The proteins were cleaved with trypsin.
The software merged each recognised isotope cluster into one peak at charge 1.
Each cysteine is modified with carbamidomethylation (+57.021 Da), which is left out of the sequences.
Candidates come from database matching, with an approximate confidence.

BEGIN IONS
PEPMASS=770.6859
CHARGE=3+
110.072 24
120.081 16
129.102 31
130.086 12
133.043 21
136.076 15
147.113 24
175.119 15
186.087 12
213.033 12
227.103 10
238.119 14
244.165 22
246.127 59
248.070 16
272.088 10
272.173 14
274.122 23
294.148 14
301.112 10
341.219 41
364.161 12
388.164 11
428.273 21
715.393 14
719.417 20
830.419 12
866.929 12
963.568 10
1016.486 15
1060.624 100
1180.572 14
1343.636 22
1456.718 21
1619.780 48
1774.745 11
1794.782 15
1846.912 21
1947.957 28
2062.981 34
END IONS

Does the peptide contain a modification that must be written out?
No.

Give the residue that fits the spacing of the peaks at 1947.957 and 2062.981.
Observed 115.024, residue mass 115.027, matched to aspartate (D).

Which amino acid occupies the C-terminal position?
Arginine, written R.

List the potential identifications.
1. SCDTNLYLYHEELEDRPR (0.99)

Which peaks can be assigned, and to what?
- y1, 175.119
- y2, 272.173
- y3, 428.273
- y9, 1180.572
- y10, 1343.636
- y11, 1456.718
- y12, 1619.780
- y13++, 866.929
- y14, 1846.912
- y15, 1947.957
- y16, 2062.981
- b2, 248.070
- imm H, 110.072
- imm C(cam), 133.043
- imm Y, 136.076

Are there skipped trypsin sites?
It has none.

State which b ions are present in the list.
b2.

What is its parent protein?
Solute carrier family 12 member 6 isoform X1 (LOC118274591, A0A9R0EZ79, Spodoptera frugiperda), residues 67 to 84.

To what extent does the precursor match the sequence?
Theory gives m/z 770.6867; the error is then -1.0 ppm.